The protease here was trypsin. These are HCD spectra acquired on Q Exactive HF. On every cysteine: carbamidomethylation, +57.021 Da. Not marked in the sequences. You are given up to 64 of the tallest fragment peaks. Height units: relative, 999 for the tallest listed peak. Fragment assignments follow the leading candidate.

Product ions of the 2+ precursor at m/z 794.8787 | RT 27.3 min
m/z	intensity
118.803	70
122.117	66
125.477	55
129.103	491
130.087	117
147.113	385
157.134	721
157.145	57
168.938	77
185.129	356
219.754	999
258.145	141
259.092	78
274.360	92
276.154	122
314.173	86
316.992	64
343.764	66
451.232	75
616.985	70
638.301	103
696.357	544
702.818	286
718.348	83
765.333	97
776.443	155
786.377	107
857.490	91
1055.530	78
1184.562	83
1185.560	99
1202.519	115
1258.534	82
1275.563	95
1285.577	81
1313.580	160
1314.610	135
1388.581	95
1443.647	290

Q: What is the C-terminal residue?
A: Lysine, symbol K.

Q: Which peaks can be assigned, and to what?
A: 129.10 = y1-H2O+, 130.09 = y1-NH3+, 147.11 = y1+, 157.13 = a2+, 185.13 = b2+, 258.15 = y2-H2O+, 259.09 = internal EE, 276.15 = y2+, 314.17 = b3+, 638.30 = y10++, 702.82 = y11++, 786.38 = p-NH3++, 1055.53 = b9+, 1184.56 = b10+, 1185.56 = b10+ M+1, 1258.53 = y10-NH3+, 1275.56 = y10+, 1313.58 = b11+

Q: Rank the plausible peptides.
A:
  AIEEAQQREEEEK - 0.99

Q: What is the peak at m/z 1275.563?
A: That's y10+ at m/z 1275.563, in other words the last 10 residues (EAQQREEEEK), charge 1+.

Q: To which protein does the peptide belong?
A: Ensconsin, isoform F (ens, A8JNK1), residues 982 to 994 (other genes whose proteins hold it: 1).

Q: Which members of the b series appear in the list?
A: b2, b3, b9, b10 and b11.

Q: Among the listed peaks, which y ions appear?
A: y1, y2, y10 and y11.